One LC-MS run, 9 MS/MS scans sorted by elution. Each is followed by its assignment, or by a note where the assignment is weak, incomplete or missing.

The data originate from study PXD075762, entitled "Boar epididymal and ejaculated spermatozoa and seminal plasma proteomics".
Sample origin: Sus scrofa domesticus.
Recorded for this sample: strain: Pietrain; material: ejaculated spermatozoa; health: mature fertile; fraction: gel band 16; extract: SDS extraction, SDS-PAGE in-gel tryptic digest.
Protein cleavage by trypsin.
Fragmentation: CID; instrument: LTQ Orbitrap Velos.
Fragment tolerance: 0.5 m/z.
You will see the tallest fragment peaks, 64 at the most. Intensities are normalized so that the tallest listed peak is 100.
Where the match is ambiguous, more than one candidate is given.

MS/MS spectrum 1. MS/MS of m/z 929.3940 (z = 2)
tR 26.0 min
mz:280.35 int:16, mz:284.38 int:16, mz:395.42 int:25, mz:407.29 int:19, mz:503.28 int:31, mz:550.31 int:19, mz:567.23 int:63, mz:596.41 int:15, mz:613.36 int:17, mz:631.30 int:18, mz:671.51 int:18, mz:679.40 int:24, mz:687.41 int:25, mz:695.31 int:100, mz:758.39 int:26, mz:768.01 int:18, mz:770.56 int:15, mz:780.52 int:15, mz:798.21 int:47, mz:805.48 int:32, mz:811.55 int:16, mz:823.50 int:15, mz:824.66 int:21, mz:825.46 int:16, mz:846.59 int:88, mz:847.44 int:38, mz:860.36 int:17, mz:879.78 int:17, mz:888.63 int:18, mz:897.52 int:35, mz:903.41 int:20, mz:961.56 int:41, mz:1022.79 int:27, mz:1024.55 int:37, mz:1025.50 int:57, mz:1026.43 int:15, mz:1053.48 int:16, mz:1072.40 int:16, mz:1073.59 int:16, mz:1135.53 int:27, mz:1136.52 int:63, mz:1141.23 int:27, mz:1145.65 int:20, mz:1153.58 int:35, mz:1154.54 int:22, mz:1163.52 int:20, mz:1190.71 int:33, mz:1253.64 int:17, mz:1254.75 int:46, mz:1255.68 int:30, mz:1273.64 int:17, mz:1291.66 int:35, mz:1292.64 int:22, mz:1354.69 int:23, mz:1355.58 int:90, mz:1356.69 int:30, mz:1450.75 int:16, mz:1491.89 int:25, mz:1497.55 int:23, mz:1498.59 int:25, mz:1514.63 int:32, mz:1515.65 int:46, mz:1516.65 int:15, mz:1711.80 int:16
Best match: GEGVC(+57.02)TTQN(+0.98)SQQC(+57.02)M(+15.99)LK - 65%; alternatively GEGVC(+57.02)TTQ(+0.98)NSQQC(+57.02)M(+15.99)LK - 25%; alternatively GEGVC(+57.02)TTQNSQ(+0.98)QC(+57.02)M(+15.99)LK - 5%
Positional isomers that this scan does not fully resolve.
Labelled peaks for the first candidate: {"407.29": "y3", "503.28": "b5", "550.31": "y4-NH3", "567.23": "y4", "687.41": "b7-H2O", "695.31": "y5", "758.39": "y12++", "805.48": "y6-H2O", "823.50": "y6", "1025.50": "y8", "1026.43": "y8 13C", "1135.53": "y9-H2O or a11", "1145.65": "b11-H2O", "1153.58": "y9", "1154.54": "y9 13C", "1163.52": "b11", "1254.75": "y10", "1255.68": "y10 13C", "1273.64": "b12-H2O", "1291.66": "b12", "1292.64": "b12 13C", "1355.58": "y11", "1356.69": "y11 13C", "1498.59": "y12-NH3", "1515.65": "y12", "1516.65": "y12 13C", "1711.80": "b15"}

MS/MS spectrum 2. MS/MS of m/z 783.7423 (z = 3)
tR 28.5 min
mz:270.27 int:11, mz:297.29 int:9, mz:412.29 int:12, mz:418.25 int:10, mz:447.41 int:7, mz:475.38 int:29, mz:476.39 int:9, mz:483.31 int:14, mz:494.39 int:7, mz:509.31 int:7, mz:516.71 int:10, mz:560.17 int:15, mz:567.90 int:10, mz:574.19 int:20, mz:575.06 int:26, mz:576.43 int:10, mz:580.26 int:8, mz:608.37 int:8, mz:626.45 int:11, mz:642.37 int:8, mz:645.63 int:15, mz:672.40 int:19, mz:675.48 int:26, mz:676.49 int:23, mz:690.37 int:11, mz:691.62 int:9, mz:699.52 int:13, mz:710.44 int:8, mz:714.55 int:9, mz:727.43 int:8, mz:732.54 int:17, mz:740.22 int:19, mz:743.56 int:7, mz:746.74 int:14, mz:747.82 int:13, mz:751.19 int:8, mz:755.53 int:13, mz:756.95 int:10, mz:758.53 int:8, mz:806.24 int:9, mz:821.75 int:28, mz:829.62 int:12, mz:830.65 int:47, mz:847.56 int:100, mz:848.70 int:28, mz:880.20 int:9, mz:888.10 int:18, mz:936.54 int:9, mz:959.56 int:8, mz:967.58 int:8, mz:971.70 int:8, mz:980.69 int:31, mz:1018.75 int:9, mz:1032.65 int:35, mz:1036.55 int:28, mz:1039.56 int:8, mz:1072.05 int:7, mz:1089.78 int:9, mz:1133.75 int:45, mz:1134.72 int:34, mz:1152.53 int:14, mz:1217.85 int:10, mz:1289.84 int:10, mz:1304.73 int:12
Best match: LM(+15.99)EGKDPATTGVTK(+57.02)ATTVGGVSR - 90%
Chemical formula: C97H169N29O36S
Calculated mass: 2348.2006 Da
Order not fixed by the main ion series: L1-E3, P7-A8, G11-V12, A15-T16, T17-V18, G20-R23
Labelled peaks: {"418.25": "y4", "447.41": "b4", "475.38": "y5", "476.39": "y5 13C", "645.63": "y13++", "672.40": "b6-H2O", "675.48": "y7", "690.37": "b6", "746.74": "y15++", "758.53": "y8-H2O", "830.65": "y17++", "847.56": "y9", "848.70": "y9 13C", "888.10": "y18++", "959.56": "b9", "980.69": "y20++", "1032.65": "y10", "1133.75": "y11", "1134.72": "y11 13C", "1289.84": "y13"}

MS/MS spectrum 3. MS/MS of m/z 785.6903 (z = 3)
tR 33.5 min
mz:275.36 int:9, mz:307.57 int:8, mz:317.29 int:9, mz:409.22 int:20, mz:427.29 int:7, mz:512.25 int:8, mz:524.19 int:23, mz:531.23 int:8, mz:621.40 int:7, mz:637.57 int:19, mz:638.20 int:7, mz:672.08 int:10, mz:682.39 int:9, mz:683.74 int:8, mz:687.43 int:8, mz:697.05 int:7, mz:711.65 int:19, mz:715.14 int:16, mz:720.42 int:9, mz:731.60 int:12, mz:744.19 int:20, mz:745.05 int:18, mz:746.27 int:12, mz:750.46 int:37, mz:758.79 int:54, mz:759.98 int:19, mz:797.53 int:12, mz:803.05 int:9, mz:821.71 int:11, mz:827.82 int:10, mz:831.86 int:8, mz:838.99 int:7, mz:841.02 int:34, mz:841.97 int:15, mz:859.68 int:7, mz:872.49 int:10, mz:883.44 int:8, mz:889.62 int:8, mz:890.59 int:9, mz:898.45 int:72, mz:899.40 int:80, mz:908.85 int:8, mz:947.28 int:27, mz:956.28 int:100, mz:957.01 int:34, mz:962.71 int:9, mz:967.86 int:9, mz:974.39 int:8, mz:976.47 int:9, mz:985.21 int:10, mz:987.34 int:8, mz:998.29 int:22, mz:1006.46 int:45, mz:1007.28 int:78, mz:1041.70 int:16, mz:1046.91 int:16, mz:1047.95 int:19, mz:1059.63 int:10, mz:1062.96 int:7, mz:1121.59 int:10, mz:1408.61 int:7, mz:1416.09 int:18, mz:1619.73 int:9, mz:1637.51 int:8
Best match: EDVTDN(+0.98)SGYVSGYKGAGTYDKK - 95%
Chemical formula: C101H151N25O40
Calculated mass: 2354.0550 Da
Order not fixed by the main ion series: E1-V3, G8-Y9, S11-K14, G15-D20
Labelled peaks: {"275.36": "y2", "427.29": "b4-H2O", "638.20": "y12++", "687.43": "y13++", "744.19": "b7-H2O", "758.79": "b14++", "797.53": "y15++", "831.86": "y16-H2O++", "841.02": "y16++", "889.62": "y17-H2O++", "898.45": "y17++", "956.28": "y18++", "974.39": "b19-H2O++", "1006.46": "y19++"}

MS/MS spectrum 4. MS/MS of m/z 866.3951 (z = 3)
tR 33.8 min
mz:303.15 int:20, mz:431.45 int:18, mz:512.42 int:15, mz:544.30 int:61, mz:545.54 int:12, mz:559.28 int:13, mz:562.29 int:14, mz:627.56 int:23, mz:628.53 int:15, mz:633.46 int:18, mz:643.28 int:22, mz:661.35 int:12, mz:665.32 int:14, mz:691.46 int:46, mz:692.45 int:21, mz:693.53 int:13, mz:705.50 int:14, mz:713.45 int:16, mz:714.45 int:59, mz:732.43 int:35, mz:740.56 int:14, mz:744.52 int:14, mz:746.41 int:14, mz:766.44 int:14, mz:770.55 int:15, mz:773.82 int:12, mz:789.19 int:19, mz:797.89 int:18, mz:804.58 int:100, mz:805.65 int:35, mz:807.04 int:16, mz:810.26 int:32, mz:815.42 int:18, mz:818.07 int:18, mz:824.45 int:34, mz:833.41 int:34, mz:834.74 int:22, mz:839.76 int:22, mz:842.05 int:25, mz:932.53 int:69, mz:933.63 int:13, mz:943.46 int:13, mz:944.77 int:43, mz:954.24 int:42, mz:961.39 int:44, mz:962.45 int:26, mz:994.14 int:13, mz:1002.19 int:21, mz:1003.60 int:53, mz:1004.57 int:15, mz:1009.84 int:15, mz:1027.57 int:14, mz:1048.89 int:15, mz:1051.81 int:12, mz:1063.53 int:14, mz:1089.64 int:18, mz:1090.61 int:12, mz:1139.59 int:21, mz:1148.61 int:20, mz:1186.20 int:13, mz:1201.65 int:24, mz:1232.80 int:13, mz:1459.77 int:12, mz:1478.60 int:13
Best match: no confident match

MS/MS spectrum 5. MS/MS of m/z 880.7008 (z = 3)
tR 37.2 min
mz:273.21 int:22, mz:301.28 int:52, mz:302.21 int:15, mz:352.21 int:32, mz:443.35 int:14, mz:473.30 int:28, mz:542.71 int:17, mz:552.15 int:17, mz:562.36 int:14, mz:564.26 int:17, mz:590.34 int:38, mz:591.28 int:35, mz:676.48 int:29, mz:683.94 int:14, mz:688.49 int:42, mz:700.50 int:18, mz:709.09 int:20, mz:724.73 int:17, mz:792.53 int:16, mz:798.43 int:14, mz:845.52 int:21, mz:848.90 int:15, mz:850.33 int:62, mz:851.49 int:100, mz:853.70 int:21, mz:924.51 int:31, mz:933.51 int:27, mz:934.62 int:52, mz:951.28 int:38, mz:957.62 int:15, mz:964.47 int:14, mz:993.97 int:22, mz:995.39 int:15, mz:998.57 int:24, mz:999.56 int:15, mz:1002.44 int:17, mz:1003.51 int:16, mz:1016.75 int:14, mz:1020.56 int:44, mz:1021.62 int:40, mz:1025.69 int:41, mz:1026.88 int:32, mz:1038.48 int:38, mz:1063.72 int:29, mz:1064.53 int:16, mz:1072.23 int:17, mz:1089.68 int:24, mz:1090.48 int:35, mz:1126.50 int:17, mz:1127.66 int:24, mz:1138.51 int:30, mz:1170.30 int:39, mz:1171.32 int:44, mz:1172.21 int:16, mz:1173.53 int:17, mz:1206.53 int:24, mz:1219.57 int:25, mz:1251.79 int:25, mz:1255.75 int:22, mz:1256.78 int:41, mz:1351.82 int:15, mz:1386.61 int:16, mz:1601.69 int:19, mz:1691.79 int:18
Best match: HYC(+57.02)EPYTSWC(+57.02)Q(+0.98)EM(+15.99)YSQTKPK - 95%
Chemical formula: C115H162N28O38S3
Calculated mass: 2639.0767 Da
Order not fixed by the main ion series: H1-Y2, P5-Y6, T17-K20
Labelled peaks: {"273.21": "a2", "301.28": "b2", "443.35": "b3-H2O", "473.30": "y4", "562.36": "a4", "564.26": "y13+++ or y9++", "590.34": "b4", "683.94": "b10-H2O++", "688.49": "y6", "709.09": "y11++", "845.52": "y13++", "850.33": "b6", "851.49": "y7", "933.51": "b7-H2O", "951.28": "b7", "998.57": "y8", "999.56": "y8 13C", "1020.56": "b15++", "1025.69": "y16++", "1038.48": "b8", "1090.48": "y17++", "1127.66": "y9", "1170.30": "y18++", "1206.53": "b9-H2O", "1256.78": "y10"}

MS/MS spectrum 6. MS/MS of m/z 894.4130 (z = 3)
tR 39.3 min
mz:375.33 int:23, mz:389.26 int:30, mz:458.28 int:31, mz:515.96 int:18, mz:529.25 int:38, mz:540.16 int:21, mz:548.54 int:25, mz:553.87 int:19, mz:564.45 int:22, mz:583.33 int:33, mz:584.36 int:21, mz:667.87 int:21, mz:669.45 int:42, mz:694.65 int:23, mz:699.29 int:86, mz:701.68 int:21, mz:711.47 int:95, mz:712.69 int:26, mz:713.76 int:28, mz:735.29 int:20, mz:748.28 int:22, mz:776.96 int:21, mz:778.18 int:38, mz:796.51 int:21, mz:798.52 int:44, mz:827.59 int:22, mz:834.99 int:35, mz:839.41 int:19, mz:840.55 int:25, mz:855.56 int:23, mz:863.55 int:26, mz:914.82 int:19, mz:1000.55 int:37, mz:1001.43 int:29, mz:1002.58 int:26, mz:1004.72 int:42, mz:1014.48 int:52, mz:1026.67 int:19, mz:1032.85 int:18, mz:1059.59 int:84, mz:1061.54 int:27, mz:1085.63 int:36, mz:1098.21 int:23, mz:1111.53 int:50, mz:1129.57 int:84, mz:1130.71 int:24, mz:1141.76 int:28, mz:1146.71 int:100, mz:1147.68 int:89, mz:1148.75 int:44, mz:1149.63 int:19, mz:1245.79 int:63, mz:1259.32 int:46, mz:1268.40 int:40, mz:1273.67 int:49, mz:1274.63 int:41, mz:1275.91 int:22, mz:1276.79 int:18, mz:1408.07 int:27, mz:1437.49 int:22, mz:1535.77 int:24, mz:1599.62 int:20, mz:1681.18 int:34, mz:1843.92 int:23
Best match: GIAGREDVTDN(+0.98)SGYVSGYKGAGTYDK - 95%
Chemical formula: C114H173N31O44
Calculated mass: 2680.2253 Da
Order not fixed by the main ion series: G1-D7, T9-N11, S12-G13, G20-A21, G22-D25
Labelled peaks: {"583.33": "y5", "699.29": "b7", "711.47": "y7", "776.96": "y15++", "798.52": "b8", "839.41": "y8", "840.55": "b17++", "1002.58": "y9", "1014.48": "b10 or b20++", "1059.59": "y10", "1129.57": "b11", "1130.71": "b11 13C", "1146.71": "y11", "1147.68": "y11 13C", "1245.79": "y12", "1259.32": "b25-H2O++", "1268.40": "b25++", "1273.67": "b13", "1274.63": "b13 13C", "1535.77": "b15"}

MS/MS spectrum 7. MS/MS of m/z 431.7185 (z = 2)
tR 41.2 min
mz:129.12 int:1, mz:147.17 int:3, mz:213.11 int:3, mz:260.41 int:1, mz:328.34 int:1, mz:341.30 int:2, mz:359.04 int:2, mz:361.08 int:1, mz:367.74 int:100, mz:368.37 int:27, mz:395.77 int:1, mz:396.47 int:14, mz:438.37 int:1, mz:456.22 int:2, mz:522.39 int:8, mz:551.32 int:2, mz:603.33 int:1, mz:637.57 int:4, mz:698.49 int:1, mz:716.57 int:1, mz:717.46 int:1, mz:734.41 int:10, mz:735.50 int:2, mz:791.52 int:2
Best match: AGPDN(+0.98)FLK - 99%
Chemical formula: C39H59N9O13
Calculated mass: 861.4232 Da
Order not fixed by the main ion series: none
Labelled peaks: {"147.17": "y1", "367.74": "y6++", "396.47": "y7++", "456.22": "b5", "522.39": "y4", "603.33": "b6", "637.57": "y5", "734.41": "y6", "735.50": "y6 13C"}

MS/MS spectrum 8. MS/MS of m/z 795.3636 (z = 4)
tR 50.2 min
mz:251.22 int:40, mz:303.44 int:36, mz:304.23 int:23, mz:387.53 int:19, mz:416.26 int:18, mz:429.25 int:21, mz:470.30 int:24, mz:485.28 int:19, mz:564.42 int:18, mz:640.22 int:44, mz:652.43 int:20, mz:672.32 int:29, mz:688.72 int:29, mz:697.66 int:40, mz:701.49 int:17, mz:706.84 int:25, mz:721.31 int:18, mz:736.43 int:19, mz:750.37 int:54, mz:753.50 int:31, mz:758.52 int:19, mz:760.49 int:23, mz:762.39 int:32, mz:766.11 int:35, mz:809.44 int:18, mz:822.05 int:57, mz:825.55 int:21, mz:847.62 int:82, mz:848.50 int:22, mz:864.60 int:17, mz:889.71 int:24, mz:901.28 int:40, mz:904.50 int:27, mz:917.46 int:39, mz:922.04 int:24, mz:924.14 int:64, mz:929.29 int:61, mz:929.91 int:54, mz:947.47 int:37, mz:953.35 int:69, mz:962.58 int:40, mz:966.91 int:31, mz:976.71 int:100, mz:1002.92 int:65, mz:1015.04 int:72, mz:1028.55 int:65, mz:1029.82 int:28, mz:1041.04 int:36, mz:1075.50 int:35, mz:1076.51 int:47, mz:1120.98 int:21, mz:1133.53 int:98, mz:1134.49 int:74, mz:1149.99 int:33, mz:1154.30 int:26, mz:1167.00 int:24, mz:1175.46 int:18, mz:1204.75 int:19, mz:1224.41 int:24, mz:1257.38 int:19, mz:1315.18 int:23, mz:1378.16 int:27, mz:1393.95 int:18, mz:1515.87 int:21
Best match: HLAAC(+57.02)SLC(+57.02)DFC(+57.02)SLKLEQC(+57.02)HSETNLQR picked at isotope +1 - 85%
Chemical formula: C130H209N41O44S4
Calculated mass: 3176.4260 Da
Order not fixed by the main ion series: H1-L2, C5-S6, C8-D9, S12-L13, K14-L15, E16-H19, E21-N23, Q25-R26
Labelled peaks: {"251.22": "b2", "303.44": "y2", "416.26": "y3", "640.22": "b6", "701.49": "y11++", "753.50": "b7", "760.49": "y6", "809.44": "y19+++", "822.05": "y13++", "847.62": "y7", "848.50": "y7 13C", "922.04": "y15++", "929.29": "y22+++", "976.71": "y24+++", "1028.55": "b9", "1075.50": "y17++", "1175.46": "b10"}

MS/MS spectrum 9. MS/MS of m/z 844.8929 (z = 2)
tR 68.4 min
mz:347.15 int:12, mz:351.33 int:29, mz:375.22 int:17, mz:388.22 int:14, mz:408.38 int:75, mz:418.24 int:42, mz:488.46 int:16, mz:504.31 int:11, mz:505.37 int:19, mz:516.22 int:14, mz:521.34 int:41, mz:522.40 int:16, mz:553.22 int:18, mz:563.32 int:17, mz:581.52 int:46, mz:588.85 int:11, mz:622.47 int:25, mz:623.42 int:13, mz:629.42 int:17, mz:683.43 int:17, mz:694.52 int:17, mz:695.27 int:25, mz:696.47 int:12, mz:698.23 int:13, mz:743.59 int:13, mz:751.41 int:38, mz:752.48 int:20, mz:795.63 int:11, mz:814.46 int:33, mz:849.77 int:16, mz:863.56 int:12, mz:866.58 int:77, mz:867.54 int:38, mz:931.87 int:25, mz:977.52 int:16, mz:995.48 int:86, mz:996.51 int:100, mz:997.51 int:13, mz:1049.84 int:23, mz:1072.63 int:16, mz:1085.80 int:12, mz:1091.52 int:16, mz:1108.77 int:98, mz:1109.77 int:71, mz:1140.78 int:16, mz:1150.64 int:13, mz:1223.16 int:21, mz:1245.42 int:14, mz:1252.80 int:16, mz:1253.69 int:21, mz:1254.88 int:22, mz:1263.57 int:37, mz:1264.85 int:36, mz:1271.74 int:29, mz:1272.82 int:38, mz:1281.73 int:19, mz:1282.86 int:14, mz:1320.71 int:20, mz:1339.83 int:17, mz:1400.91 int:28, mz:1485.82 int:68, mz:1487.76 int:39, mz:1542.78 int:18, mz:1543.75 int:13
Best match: AW(+31.99)QYLEDETLGFGK - 85%
Chemical formula: C77H109N17O26
Calculated mass: 1687.7730 Da
Order not fixed by the main ion series: A1-Q3
Labelled peaks: {"351.33": "y3", "408.38": "y4", "418.24": "b3", "504.31": "y5-NH3", "521.34": "y5", "522.40": "y5 13C", "563.32": "b4-H2O", "581.52": "b4", "622.47": "y6", "623.42": "y6 13C", "694.52": "b5", "751.41": "y7", "752.48": "y7 13C", "866.58": "y8", "867.54": "y8 13C", "977.52": "y9-H2O", "995.48": "y9", "1108.77": "y10", "1109.77": "y10 13C", "1150.64": "b9-H2O", "1253.69": "y11-H2O or a10", "1263.57": "b10-H2O", "1271.74": "y11", "1281.73": "b10", "1282.86": "b10 13C", "1320.71": "b11-H2O", "1485.82": "b12", "1542.78": "b13", "1543.75": "b13 13C"}